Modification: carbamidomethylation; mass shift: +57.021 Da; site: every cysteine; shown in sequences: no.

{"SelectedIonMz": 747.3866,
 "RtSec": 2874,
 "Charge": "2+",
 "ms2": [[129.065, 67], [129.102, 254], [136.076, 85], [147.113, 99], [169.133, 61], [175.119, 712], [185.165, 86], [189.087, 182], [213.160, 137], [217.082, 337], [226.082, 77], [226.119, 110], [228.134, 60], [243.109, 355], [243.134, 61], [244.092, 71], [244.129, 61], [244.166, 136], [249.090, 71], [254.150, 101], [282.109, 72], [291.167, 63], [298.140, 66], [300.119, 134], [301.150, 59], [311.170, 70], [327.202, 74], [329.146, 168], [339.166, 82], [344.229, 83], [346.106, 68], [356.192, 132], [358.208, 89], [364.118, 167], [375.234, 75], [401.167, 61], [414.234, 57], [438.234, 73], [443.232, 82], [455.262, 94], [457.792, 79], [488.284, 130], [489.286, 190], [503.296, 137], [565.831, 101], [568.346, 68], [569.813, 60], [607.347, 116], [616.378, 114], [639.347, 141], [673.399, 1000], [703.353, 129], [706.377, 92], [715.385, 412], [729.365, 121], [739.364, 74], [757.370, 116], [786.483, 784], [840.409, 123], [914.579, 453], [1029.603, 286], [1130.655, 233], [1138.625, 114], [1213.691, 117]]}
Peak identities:
y1+: 175.119
y3+: 375.234
y4+: 503.296
y5+: 616.378
y6+: 673.399
y7+: 786.483
y8+: 914.579
y8++: 457.792
y9+: 1029.603
y10+: 1130.655
y10++: 565.831
y11++: 639.347
b2+: 217.082
b3+: 364.118
y3-NH3+: 358.208
y11-CH4SO+: 1213.691
y11-CH4SO++: 607.347
b3-CH4SO+: 300.119
b3-H2O+: 346.106
b4-CH4SO+: 401.167
b7-CH4SO+: 757.370
a2+: 189.087
precursor-CH4SO++: 715.385
int. DK: 244.129
int. M(+15.99)T: 249.090
int. DKLG: 414.234
Top hit: SEM(+15.99)TDKLGLQSLR
P(correct): 0.99
Mods: oxidation on M3
Chemical formula: C61H108N18O23S
Calculated monoisotopic mass: 1492.7555 Da
Precursor error: +2.1 ppm
Protein: ADP-ribosylation factor 4 (ARF4, P18085)
Residues: 137-149
Observed mass: 1492.759 Da
Stretches of unproven order: S1-E2, S11-L12

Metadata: Sample: Homo sapiens. MS/MS fragmentation: HCD.